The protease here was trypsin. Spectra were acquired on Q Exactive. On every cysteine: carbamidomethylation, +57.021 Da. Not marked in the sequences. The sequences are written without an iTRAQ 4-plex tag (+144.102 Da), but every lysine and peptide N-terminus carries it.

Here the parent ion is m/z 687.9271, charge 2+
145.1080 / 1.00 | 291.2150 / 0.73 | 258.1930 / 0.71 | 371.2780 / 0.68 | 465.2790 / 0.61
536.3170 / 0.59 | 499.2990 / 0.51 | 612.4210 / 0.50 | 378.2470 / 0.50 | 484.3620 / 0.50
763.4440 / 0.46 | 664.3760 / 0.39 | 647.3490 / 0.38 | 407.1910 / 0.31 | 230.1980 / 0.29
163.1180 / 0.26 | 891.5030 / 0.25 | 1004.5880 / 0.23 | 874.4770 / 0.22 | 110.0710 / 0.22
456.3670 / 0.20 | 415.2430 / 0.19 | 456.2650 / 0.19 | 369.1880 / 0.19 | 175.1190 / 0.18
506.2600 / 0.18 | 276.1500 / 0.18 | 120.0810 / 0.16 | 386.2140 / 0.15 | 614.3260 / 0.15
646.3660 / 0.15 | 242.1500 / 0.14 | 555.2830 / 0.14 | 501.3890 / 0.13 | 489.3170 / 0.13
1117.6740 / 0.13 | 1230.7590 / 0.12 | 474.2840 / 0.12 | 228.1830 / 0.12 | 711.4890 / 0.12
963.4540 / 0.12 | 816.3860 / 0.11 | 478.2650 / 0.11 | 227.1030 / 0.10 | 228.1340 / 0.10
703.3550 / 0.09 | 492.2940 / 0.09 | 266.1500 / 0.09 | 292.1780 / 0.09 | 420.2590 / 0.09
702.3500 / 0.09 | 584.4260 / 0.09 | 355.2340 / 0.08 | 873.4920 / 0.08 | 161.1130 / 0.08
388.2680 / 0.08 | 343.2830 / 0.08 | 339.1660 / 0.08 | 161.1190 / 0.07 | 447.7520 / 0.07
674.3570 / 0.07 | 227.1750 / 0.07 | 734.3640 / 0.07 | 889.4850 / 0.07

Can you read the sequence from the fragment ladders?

The uncharged mass of the precursor at m/z 687.9271 (2+) is 1373.840 Da.

Reading the y ions from the C-terminus, with water plus a proton (19.018) as the start:
y1 291.2150: +272.1972 = K(+144.10)
y2 378.2470: +87.0320 = S
y3 465.2790: +87.0320 = S
y4 536.3170: +71.0380 = A
y5 664.3760: +128.0590 = Q
y6 763.4440: +99.0680 = V
y7 891.5030: +128.0590 = Q
y8 1004.5880: +113.0850 = L/I
y9 1117.6740: +113.0860 = L/I
Difference between MH+ and the last y ion: 257.17 = L/I with the terminal +144.10

Here is the b series, read from the N-terminus and starting from a proton (1.007):
b1 258.1930: +257.1857 = L/I with the terminal +144.10
b2 371.2780: +113.0850 = L/I
b3 484.3620: +113.0840 = L/I
b4 612.4210: +128.0590 = Q
b5 711.4890: +99.0680 = V

Peptide matched to the spectrum: LLLQVQASSK, computed mass 1373.849 Da. The masses do not tell L from I, so that choice is not read from the ladders.

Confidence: very likely, 90%
Labelled peaks: 145.1080 is cleaved tag | 227.1750 is internal LL | 228.1340 is internal QV | 230.1980 is a1 | 242.1500 is internal LQ | 258.1930 is b1 | 291.2150 is y1 | 343.2830 is a2 | 355.2340 is internal LLQ | 371.2780 is b2 | 378.2470 is y2 | 456.3670 is a3 | 465.2790 is y3 | 484.3620 is b3 | 536.3170 is y4 | 584.4260 is a4 | 612.4210 is b4 | 646.3660 is y5-H2O | 647.3490 is y5-NH3 | 664.3760 is y5 | 711.4890 is b5 | 763.4440 is y6 | 873.4920 is y7-H2O | 874.4770 is y7-NH3 | 891.5030 is y7 | 1004.5880 is y8 | 1117.6740 is y9